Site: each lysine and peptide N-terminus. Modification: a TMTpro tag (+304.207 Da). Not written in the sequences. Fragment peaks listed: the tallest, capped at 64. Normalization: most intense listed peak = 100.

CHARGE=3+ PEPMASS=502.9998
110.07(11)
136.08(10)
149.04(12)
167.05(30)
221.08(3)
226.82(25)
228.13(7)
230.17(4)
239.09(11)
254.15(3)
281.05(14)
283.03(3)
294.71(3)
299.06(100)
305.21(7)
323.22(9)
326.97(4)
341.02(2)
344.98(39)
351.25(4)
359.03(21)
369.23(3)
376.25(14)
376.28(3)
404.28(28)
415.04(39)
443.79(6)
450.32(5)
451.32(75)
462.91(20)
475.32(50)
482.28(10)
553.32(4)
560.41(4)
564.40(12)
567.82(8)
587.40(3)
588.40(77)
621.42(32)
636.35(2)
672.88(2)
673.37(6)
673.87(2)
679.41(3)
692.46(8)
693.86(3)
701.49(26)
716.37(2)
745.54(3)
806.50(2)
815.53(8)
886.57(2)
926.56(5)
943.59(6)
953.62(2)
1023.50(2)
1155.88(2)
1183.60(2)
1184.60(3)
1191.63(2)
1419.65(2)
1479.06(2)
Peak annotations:
- 305.21: tag ion
- 376.25: b1
- 451.32: y1
- 475.32: b2
- 560.41: a3
- 564.40: y2
- 588.40: b3
- 621.42: y3
- 692.46: y4
- 701.49: b4
- 806.50: y5
- 815.53: b5
- 886.57: b6
- 926.56: b7-17
- 943.59: b7
Peptide: AVILNAGIK
Reliability: 0.99
Elemental formula: C57[13C]14H125N13[15N]4O17 | Monoisotopic mass: 1505.9790 Da | Cleavages seen: 8 of 8 | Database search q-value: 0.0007

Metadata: Proteins were digested with trypsin. The experiment used Orbitrap Fusion Lumos as its mass spectrometer.